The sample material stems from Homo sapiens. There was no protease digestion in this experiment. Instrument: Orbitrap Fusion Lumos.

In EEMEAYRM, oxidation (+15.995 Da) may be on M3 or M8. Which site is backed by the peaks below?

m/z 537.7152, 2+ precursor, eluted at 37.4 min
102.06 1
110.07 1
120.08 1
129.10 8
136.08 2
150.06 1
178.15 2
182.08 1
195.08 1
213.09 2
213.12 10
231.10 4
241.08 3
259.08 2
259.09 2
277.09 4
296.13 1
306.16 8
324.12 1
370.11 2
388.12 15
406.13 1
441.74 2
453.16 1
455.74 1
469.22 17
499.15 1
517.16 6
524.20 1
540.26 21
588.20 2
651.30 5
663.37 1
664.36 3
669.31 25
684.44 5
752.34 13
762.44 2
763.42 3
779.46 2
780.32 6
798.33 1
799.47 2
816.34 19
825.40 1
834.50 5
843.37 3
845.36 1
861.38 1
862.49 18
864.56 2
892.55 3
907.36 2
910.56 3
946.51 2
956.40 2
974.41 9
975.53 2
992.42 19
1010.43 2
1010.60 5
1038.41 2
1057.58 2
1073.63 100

site: M3 | peptide: EEM[+15.9949]EAYRM. M3, not M8, is consistent with y3 at 469.22, y4 at 540.26 and y5 at 669.31.

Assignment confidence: confident
Fragment assignments: 102.06 (a1) | 136.08 (Imm-Y) | 150.06 (y1) | 231.10 (a2) | 241.08 (b2-H2O) | 259.09 (b2) | 306.16 (y2) | 388.12 (b3-H2O) | 406.13 (b3) | 469.22 (y3) | 517.16 (b4-H2O) | 540.26 (y4) | 588.20 (b5-H2O) | 651.30 (y5-H2O) | 669.31 (y5) | 752.34 (y6-CH4SO) | 798.33 (y6-H2O) | 816.34 (y6) | 861.38 (b7-CH4SO) | 907.36 (b7-H2O)